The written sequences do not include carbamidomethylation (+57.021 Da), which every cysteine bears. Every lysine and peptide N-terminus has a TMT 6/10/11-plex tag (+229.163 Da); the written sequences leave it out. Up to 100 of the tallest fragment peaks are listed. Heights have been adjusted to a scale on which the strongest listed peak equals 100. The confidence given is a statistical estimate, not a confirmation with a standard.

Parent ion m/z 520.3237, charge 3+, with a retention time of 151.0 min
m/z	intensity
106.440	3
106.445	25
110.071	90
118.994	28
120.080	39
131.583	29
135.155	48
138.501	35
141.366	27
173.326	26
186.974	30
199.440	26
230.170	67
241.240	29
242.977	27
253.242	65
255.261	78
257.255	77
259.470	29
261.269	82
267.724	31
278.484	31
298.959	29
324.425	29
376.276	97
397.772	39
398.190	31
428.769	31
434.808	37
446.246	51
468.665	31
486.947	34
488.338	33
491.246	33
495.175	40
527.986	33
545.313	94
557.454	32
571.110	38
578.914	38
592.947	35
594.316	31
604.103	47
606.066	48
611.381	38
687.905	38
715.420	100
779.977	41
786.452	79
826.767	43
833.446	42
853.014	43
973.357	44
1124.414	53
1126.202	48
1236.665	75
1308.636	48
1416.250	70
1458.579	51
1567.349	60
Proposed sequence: TDVLGAINGIK
Reliability: 95%
Alternatives: nothing close
PTMs: only the fixed ones
Calculated mass: 1557.9496 Da
Error: -0.2 ppm
Share of listed intensity explained: 18%
Observed mass: 1557.949 Da
Stretches of unproven order: T1-D2, L4-G5, I7-I10
Labelled peaks:
m/z 376.28: y1 +K
m/z 446.25: b2 +TD
m/z 545.31: b3 +V
m/z 715.42: b5 +LG
m/z 786.45: b6 +A
m/z 230.17: tag ion

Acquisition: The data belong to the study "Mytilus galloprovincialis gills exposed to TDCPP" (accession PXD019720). Source organism: Mytilus galloprovincialis. Experimental condition: run type: fraction series; material: gills; mixed conditions: control, solvent control (acetone) and TDCPP 10 µg/L at 7 and 28 days; extract: high pH reversed-phase peptide fraction; fraction: fraction 6. The proteins had been digested by trypsin. Instrument for these spectra: LTQ Orbitrap Elite.